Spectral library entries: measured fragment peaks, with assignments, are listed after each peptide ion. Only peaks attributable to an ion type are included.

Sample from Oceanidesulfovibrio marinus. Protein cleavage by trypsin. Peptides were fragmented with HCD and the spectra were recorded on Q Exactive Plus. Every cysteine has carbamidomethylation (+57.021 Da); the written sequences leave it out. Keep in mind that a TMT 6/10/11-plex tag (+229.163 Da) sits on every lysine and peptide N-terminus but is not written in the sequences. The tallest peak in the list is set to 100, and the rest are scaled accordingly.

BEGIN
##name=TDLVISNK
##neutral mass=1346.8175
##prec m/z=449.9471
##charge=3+
MZ	norm. int.	label
230.170	28	cleaved tag
359.248	2	y1-17
376.275	100	y1
446.244	22	b2
473.291	4	y2-17
490.318	14	y2
531.334	2	a3
559.328	37	b3
577.350	35	y3
630.402	5	a4
658.397	31	b4
690.432	8	y4
771.482	3	b5
END
Assignment confidence: very high